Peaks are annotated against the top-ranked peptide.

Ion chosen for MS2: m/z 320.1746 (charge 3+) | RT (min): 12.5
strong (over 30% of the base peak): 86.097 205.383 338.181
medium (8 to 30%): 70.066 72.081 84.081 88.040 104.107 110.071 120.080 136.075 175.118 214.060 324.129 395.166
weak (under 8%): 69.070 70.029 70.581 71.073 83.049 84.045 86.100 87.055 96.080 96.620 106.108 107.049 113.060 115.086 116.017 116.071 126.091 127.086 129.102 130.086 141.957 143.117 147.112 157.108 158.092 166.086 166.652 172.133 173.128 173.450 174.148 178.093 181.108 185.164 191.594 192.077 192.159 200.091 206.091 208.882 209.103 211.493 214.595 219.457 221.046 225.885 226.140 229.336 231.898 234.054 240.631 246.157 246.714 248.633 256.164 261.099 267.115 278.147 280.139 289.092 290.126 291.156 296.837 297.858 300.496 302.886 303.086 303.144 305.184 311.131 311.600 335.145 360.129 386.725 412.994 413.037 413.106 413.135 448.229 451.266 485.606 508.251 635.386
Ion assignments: 175.118 (y1 +R), 338.181 (y2 +Y), 451.266 (y3 +I), 635.386 (y5 +AL), 386.725 (y6^2+ +H), 324.129 (b3 +DAH), 395.166 (b4 +A), 508.251 (b5 +L), 157.108 (y1-H2O), 158.092 (y1-NH3), 88.040 (a1), 181.108 (AH-CO internal), 209.103 (AH internal), 280.139 (AHA internal), 86.097 (imm L/I), 110.071 (imm H), 136.075 (imm Y)
Best match: DAHALIYR - 99%
Modified residues: none
Elemental formula: C43H67N13O12
Precursor mass error: -1.3 ppm
Explained intensity: 45%
Bonds covered: 6 of 7
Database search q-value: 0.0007
Observed mass: 957.502 Da
Order not fixed by the main ion series: D1-A2

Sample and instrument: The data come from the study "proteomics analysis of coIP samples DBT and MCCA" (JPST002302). The sample was taken from Mus musculus. Recorded for this sample: treatment: anti-MCCA antibody pull-down. Protease for the digest: trypsin. Acquired on Q Exactive with HCD.